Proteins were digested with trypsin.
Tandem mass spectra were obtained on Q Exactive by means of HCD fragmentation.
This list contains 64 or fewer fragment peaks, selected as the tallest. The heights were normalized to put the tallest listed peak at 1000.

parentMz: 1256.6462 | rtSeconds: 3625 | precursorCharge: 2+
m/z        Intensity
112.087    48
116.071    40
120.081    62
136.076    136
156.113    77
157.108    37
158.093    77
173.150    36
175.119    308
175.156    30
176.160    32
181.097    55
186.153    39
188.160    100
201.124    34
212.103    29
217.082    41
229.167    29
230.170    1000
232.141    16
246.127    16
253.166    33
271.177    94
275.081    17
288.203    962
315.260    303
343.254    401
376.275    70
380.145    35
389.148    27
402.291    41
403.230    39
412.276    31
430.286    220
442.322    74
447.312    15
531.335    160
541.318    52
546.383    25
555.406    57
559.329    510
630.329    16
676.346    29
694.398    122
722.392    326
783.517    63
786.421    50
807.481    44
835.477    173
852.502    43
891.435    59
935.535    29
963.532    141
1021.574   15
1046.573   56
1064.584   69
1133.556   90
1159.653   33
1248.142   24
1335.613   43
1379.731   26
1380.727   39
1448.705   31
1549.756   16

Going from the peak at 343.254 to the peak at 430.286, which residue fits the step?
Measured gap 87.032 versus residue mass 87.032: a match to serine (S).

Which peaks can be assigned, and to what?
175.119 (y1 +R); 288.203 (y2 +L); 403.230 (y3 +D); 676.346 (y5 +C[Carbamidomethyl]L); 891.435 (y7 +TN); 1133.556 (y9 +LE); 1335.613 (y11 +SD); 1448.705 (y12 +I); 1549.756 (y13 +T); 343.254 (b1 +[TMT6plex]-I); 430.286 (b2 +S); 559.329 (b3 +E); 722.392 (b4 +Y); 835.477 (b5 +L); 963.532 (b6 +Q); 1064.584 (b7 +T); 1379.731 (b10 +ISD); 157.108 (y1-18); 158.093 (y1-17); 271.177 (y2-17); 412.276 (b2-18); 541.318 (b3-18); 1046.573 (b7-18); 1159.653 (b8-18); 315.260 (a1); 402.291 (a2); 531.335 (a3); 694.398 (a4); 807.481 (a5); 935.535 (a6); 1248.142 (p-17^2); 201.124 (internal IS); 217.082 (internal SE); 275.081 (internal NC[Carbamidomethyl]); 380.145 (internal SEY); 389.148 (internal C[Carbamidomethyl]LD); 112.087 (Imm-R-17); 136.076 (Imm-Y); 230.170 (tag ion); 1380.727 (b10 isotope)

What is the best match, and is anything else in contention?
[TMT6plex]-ISEYLQTISDLETNC[Carbamidomethyl]LDLR (prob. 99%)

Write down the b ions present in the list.
b1, b2, b3, b4, b5, b6, b7 and b10.

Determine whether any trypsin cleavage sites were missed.
No.

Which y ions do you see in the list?
y1, y2, y3, y5, y7, y9, y11, y12 and y13.

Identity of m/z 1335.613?
m/z 1335.613 is due to y11, that is, the last 11 residues (SDLETNCLDLR), charge 1+.